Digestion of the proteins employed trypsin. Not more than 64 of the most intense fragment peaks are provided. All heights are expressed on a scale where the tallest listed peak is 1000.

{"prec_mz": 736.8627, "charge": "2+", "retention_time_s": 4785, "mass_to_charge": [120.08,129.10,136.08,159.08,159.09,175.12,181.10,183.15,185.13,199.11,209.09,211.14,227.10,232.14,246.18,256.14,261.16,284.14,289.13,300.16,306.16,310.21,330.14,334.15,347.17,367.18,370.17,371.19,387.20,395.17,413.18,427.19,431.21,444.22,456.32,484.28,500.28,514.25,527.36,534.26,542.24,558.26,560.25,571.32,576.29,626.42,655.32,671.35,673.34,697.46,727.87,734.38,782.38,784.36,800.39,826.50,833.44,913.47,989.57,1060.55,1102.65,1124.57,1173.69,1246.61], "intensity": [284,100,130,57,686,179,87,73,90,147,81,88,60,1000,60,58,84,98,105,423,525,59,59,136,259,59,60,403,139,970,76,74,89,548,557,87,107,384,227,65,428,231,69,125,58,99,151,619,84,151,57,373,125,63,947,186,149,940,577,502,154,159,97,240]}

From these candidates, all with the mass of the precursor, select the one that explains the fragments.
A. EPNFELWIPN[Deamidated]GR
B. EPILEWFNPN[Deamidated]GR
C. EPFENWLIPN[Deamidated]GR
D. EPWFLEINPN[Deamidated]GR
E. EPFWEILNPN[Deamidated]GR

D fits best.

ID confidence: very strong, 99%
Ion assignments: 232.14: y2, 395.17: b3-H2O, 800.39: y7, 913.47: y8, 159.09: Imm-W, 671.35: y6, 444.22: y4, 306.16: internal WF-CO, 1060.55: y9, 542.24: b4-H2O, 120.08: Imm-F, 347.17: y3, 1246.61: y10, 558.26: y5, 175.12: y1, 655.32: b5-H2O, 199.11: a2, 334.15: internal WF, 782.38: y7-H2O, 284.14: internal PW, 431.21: internal PWF, 673.34: b5, 261.16: internal FL, 209.09: b2-H2O, 413.18: b3, 427.19: y4-NH3, 560.25: b4, 784.36: b6-H2O, 227.10: b2, 330.14: y3-NH3, 256.14: internal PW-CO